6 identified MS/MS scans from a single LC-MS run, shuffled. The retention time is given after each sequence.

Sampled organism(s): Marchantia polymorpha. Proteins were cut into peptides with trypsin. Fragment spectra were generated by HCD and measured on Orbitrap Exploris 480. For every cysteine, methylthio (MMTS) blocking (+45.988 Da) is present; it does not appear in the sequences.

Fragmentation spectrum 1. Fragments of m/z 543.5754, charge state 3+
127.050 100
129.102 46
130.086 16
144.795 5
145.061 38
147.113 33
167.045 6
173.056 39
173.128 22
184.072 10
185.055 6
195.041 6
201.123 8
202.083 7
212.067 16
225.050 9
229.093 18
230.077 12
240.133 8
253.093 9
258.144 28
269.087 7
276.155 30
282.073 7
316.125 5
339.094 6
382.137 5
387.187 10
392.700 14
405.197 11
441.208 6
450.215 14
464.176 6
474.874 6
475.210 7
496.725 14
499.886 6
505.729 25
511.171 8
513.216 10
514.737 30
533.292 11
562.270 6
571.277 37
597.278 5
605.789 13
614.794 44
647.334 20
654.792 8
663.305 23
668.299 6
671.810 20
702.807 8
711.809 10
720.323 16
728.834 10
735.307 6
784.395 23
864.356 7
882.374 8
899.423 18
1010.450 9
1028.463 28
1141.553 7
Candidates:
  GDNNSLEDHNKEEK (confidence 0.99)
Matched peaks:
147.113 y1 +K
276.155 y2 +E
405.197 y3 +E
533.292 y4 +K
647.334 y5 +N
784.395 y6 +H
392.700 y6²⁺
899.423 y7 +D
450.215 y7²⁺
1028.463 y8 +E
514.737 y8²⁺
1141.553 y9 +L
571.277 y9²⁺
614.794 y10²⁺ +S
671.810 y11²⁺ +N
728.834 y12²⁺ +N
173.056 b2 +GD
129.102 y1-H2O
130.086 y1-NH3
258.144 y2-H2O
387.187 y3-H2O
441.208 y7-H2O²⁺
1010.450 y8-H2O
505.729 y8-H2O²⁺
562.270 y9-H2O²⁺
605.789 y10-H2O²⁺
663.305 y11-NH3²⁺
720.323 y12-NH3²⁺
269.087 b3-H2O
145.061 a2
173.128 int. SL-CO
184.072 int. NS-H2O
201.123 int. SL
202.083 int. NS
229.093 int. NN
230.077 int. DN
253.093 int. DH
316.125 int. NNS
382.137 int. EDH
RT: 13.2 min

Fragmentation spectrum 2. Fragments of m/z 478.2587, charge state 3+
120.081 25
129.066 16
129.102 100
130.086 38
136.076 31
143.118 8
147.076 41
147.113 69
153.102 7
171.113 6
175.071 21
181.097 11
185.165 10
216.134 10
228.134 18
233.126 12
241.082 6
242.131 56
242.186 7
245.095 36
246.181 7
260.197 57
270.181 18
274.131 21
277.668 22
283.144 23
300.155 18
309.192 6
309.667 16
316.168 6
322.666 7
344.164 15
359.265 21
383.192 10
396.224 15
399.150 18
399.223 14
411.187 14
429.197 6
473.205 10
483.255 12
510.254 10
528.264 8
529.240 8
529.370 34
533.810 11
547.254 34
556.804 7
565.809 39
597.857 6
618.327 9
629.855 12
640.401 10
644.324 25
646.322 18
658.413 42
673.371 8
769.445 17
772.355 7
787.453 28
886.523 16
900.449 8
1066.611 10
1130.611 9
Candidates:
  SSKPM(+15.99)VEEGLVIK (confidence 0.90)
Matched peaks:
147.113 y1 +K
260.197 y2 +I
359.265 y3 +V
529.370 y5 +GL
658.413 y6 +E
787.453 y7 +E
886.523 y8 +V
1130.611 y10 +PM(+15.99)
565.809 y10²⁺
629.855 y11²⁺ +K
673.371 y12²⁺ +S
175.071 b2 +SS
547.254 b5 +KPM(+15.99)
274.131 b5²⁺
646.322 b6 +V
129.102 y1-H2O
130.086 y1-NH3
242.186 y2-H2O
640.401 y6-H2O
769.445 y7-H2O
1066.611 y10-CH4SO
533.810 y10-CH4SO²⁺
556.804 y10-H2O²⁺
597.857 y11-CH4SO²⁺
383.192 b4-NH3
483.255 b5-CH4SO
529.240 b5-H2O
147.076 a2
618.327 a6
143.118 int. GL-CO
171.113 int. GL
216.134 int. SK
245.095 int. PM(+15.99)
270.181 int. GLV
300.155 int. EGL
344.164 int. PM(+15.99)V
399.223 int. EGLV
429.197 int. EEGL
473.205 int. PM(+15.99)VE
RT: 49.8 min

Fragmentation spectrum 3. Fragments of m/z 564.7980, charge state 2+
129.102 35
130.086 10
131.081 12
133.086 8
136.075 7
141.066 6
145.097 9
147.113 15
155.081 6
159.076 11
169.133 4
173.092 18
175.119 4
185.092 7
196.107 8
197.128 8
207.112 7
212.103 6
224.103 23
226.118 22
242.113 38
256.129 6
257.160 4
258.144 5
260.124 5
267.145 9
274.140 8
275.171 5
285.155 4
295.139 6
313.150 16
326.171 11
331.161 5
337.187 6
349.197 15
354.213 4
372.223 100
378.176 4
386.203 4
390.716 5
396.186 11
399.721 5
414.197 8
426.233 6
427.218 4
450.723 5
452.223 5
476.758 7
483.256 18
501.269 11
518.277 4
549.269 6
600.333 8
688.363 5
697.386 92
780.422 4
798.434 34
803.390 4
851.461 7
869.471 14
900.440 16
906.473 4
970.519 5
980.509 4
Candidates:
  GTTATPVEPQK (confidence 0.99)
Matched peaks:
147.113 y1 +K
275.171 y2 +Q
372.223 y3 +P
501.269 y4 +E
600.333 y5 +V
697.386 y6 +P
349.197 y6²⁺
798.434 y7 +T
399.721 y7²⁺
869.471 y8 +A
970.519 y9 +T
159.076 b2 +GT
260.124 b3 +T
331.161 b4 +A
129.102 y1-H2O
130.086 y1-NH3
257.160 y2-H2O
258.144 y2-NH3
354.213 y3-H2O
483.256 y4-H2O
780.422 y7-H2O
390.716 y7-H2O²⁺
851.461 y8-H2O
426.233 y8-H2O²⁺
476.758 y9-H2O²⁺
141.066 b2-H2O
242.113 b3-H2O
313.150 b4-H2O
414.197 b5-H2O
131.081 a2
145.097 int. TA-CO
155.081 int. TA-H2O
169.133 int. PV-CO
173.092 int. TA
197.128 int. PV
226.118 int. PQ
256.129 int. TTA-H2O
274.140 int. TTA
326.171 int. PVE
427.218 int. TPVE
RT: 26.0 min

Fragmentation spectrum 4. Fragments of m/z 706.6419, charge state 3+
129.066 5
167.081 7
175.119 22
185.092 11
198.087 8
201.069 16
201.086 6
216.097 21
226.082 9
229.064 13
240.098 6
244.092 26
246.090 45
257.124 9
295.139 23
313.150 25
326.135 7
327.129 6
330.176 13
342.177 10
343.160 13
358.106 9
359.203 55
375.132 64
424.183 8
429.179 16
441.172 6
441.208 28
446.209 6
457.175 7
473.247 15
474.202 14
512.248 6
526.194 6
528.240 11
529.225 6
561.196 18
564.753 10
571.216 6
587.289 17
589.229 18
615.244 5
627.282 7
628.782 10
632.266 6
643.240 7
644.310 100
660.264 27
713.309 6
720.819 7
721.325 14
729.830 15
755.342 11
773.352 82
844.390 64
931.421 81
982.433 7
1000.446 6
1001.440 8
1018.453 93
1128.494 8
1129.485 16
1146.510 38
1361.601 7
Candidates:
  MNEVDAPSQQSSAEGNNPSR (confidence 0.99)
Matched peaks:
175.119 y1 +R
359.203 y3 +PS
473.247 y4 +N
587.289 y5 +N
644.310 y6 +G
773.352 y7 +E
844.390 y8 +A
931.421 y9 +S
1018.453 y10 +S
1146.510 y11 +Q
1361.601 y13 +SQ
729.830 y14²⁺ +P
246.090 b2 +MN
375.132 b3 +E
474.202 b4 +V
589.229 b5 +D
660.264 b6 +A
342.177 y3-NH3
627.282 y6-NH3
755.342 y7-H2O
1000.446 y10-H2O
1128.494 y11-H2O
1129.485 y11-NH3
564.753 y11-H2O²⁺
628.782 y12-H2O²⁺
720.819 y14-H2O²⁺
229.064 b2-NH3
358.106 b3-NH3
457.175 b4-NH3
571.216 b5-H2O
643.240 b6-NH3
446.209 a4
632.266 a6
167.081 int. PS-H2O
185.092 int. PS
198.087 int. SQ-H2O
201.086 int. AE
216.097 int. SQ
226.082 int. NE-H2O
244.092 int. NE
257.124 int. QQ
295.139 int. PSQ-H2O
313.150 int. PSQ
343.160 int. NEV
441.208 int. PSQQ
528.240 int. PSQQS
1001.440 y10-H2O+i
RT: 38.7 min

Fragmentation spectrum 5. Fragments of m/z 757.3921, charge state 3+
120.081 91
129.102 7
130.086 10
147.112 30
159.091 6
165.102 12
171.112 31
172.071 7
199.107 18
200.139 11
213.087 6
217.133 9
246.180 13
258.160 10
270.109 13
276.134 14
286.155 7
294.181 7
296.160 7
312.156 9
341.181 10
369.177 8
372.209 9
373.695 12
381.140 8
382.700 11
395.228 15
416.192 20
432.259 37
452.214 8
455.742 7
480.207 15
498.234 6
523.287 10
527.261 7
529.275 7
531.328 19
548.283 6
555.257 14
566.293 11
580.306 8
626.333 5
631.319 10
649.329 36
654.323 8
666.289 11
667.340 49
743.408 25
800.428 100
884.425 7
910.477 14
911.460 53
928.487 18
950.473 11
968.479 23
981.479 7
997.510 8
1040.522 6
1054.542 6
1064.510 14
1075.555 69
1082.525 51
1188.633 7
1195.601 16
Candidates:
  TPPVGAGSPFGNIFQGPDVWVK (confidence 0.95)
Matched peaks:
147.112 y1 +K
246.180 y2 +V
432.259 y3 +W
531.328 y4 +V
743.408 y6 +PD
372.209 y6²⁺
800.428 y7 +G
928.487 y8 +Q
1075.555 y9 +F
1188.633 y10 +I
199.107 b2 +TP
296.160 b3 +P
395.228 b4 +V
523.287 b6 +GA
580.306 b7 +G
667.340 b8 +S
911.460 b10 +PF
968.479 b11 +G
1082.525 b12 +N
1195.601 b13 +I
129.102 y1-H2O
130.086 y1-NH3
910.477 y8-H2O
455.742 y8-H2O²⁺
529.275 y9-H2O²⁺
649.329 b8-H2O
950.473 b11-H2O
1064.510 b12-H2O
171.112 a2
172.071 int. GN
213.087 int. PD
258.160 int. VW-CO
270.109 int. GPD
276.134 int. FQ
286.155 int. VW
294.181 int. PPV
312.156 int. PDV
369.177 int. GPDV
416.192 int. PFGN
498.234 int. PDVW
120.081 imm. F
159.091 imm. W
RT: 122.4 min

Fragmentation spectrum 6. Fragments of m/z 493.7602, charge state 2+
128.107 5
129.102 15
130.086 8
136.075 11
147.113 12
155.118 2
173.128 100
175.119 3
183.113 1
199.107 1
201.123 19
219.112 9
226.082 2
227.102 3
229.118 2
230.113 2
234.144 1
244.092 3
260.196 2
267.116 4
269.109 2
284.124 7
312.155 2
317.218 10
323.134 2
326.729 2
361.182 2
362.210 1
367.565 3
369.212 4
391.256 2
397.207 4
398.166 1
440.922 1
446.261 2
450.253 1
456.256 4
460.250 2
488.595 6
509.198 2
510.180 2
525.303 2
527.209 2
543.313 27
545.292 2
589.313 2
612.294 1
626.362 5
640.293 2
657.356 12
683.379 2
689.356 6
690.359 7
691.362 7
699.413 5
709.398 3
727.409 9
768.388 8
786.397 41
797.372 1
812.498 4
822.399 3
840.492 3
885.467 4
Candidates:
  TVENPEGLK (confidence 0.99)
Matched peaks:
147.113 y1 +K
260.196 y2 +L
317.218 y3 +G
446.261 y4 +E
543.313 y5 +P
657.356 y6 +N
786.397 y7 +E
885.467 y8 +V
201.123 b2 +TV
129.102 y1-H2O
130.086 y1-NH3
525.303 y5-H2O
768.388 y7-H2O
183.113 b2-H2O
312.155 b3-H2O
822.399 b8-H2O
173.128 a2
199.107 int. PE-CO
226.082 int. EN-H2O
227.102 int. PE
229.118 int. VE
244.092 int. EN
284.124 int. PEG
397.207 int. PEGL
398.166 int. NPEG
RT: 35.1 min